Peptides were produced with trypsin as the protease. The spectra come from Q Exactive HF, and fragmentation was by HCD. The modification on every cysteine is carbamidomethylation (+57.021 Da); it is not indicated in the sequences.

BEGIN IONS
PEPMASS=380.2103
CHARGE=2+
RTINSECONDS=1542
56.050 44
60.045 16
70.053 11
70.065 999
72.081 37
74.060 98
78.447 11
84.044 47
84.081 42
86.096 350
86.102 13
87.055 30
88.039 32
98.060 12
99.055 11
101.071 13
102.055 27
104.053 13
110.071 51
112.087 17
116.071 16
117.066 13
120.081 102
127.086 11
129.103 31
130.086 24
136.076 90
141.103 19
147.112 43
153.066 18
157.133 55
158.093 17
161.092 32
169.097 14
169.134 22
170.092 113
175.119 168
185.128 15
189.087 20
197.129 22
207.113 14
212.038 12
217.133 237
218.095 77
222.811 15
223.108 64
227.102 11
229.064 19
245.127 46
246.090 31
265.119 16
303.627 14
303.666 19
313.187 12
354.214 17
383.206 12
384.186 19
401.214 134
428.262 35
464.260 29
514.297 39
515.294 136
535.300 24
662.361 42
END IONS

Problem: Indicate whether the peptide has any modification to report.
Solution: None.

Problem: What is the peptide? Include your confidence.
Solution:
* PFSGPVR, probable

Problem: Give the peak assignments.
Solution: y(1)+ 175.12, y(4)+ 428.26, y(5)+ 515.29, y(6)+ 662.36, b(2)+ 245.13, y(1)-NH3+ 158.09, y(3)-NH3+ 354.21, a(2)+ 217.13, int. PV-CO 169.13, int. PV 197.13, Imm-S 60.05, Imm-P 70.07, Imm-V 72.08, Imm-R-NH3 112.09, Imm-F 120.08

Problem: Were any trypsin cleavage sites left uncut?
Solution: Zero.

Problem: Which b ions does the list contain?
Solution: b2.

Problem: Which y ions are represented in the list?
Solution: y1, y4, y5 and y6.

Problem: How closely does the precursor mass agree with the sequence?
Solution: Calculated m/z: 380.2110; error: -1.9 ppm.